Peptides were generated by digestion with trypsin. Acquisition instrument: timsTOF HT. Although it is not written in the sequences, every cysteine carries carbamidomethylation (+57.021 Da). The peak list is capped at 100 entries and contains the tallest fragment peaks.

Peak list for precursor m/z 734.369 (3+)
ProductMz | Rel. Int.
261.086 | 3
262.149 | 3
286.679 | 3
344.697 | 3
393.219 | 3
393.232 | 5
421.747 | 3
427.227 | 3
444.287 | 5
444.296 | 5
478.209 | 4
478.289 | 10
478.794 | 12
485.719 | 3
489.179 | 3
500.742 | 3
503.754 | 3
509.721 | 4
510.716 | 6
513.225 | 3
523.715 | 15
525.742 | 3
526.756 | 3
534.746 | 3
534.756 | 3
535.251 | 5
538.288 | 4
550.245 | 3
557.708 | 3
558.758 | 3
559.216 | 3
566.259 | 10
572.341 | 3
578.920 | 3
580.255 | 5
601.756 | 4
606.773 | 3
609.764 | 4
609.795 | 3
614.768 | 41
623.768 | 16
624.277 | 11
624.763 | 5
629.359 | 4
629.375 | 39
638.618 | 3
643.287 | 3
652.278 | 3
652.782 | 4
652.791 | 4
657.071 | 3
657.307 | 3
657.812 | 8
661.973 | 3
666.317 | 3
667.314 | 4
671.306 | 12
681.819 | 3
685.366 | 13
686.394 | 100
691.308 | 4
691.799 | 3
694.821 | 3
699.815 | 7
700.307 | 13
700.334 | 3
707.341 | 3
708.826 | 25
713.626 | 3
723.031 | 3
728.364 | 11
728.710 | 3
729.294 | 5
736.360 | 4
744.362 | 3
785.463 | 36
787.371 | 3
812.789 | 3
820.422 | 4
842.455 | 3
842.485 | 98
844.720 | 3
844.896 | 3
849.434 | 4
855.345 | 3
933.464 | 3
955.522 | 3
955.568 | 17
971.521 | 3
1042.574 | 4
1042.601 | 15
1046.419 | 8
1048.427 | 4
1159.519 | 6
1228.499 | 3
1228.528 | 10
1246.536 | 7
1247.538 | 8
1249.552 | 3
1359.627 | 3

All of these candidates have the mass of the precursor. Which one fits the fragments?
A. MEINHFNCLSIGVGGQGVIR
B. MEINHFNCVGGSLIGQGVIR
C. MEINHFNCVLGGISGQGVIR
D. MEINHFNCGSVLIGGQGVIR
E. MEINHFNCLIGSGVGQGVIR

Selected: A, MEINHFNCLSIGVGGQGVIR. b and y ions matched to peaks: 19 for A, 8 for B, 7 for C, 8 for D and 13 for E.

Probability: 0.99
Annotated peaks: 444.296 (y4), 286.679 (y5^2+), 629.375 (y6), 686.394 (y7), 785.463 (y8), 393.232 (y8^2+), 842.485 (y9), 421.747 (y9^2+), 955.568 (y10), 478.289 (y10^2+), 1042.601 (y11), 261.086 (b2), 1046.419 (b8), 523.715 (b8^2+), 580.255 (b9^2+), 1246.536 (b10), 623.768 (b10^2+), 1359.627 (b11), 708.826 (b12^2+), 1228.528 (b10-H2O), 614.768 (b10-H2O^2+), 671.306 (b11-H2O^2+), 699.815 (b12-H2O^2+), 700.307 (b12-NH3^2+), 728.364 (precursor-H2O^3+), 478.794 (y10^2+ M+1), 1247.538 (b10 M+1)